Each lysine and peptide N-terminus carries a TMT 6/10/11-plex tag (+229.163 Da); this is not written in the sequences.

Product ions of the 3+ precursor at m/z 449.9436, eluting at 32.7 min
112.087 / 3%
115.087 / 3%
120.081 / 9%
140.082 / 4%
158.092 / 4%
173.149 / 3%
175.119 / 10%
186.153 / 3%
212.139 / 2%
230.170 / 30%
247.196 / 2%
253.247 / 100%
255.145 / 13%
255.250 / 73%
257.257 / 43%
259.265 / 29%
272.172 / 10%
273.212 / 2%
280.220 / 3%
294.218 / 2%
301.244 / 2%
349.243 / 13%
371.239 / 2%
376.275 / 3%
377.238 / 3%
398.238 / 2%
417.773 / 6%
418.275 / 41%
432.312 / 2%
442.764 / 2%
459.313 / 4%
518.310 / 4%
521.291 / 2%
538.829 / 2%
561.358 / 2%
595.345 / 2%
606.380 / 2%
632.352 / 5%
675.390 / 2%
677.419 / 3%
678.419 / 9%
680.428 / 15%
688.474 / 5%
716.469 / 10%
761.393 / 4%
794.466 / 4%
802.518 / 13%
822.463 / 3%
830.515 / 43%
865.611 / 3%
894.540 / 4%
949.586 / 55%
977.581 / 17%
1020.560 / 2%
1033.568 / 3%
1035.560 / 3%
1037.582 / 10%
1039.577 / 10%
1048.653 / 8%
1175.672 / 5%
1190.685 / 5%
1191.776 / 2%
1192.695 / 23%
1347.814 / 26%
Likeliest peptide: KENFVPR (99%)
Mods: only the fixed ones; Chemical formula: C56[13C]8H104N14[15N]2O15; Monoisotopic mass: 1346.8076 Da; Mass error: +1.0 ppm; Bonds covered: 6 of 6; Stretches of unproven order: none
Matched peaks: 949.586 [a4], 830.515 [b3], 230.170 [tag ion], 1347.814 [parent], 977.581 [b4], 255.145 [y2-NH3], 802.518 [a3], 716.469 [b2], 272.172 [y2], 175.119 [y1], 120.081 [immonium F], 688.474 [a2], 632.352 [y5], 761.393 [y6], 518.310 [y4], 158.092 [y1-NH3], 112.087 [immonium R-NH3], 538.829 [b5++], 371.239 [y3], 294.218 [b1++]

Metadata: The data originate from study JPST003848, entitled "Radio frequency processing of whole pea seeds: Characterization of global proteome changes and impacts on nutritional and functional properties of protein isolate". The sample derives from Lathyrus oleraceus subsp. oleraceus. Sample details: material: seed protein isolate. Enzyme used for proteolysis: trypsin. What were the spectra measured on? Q Exactive.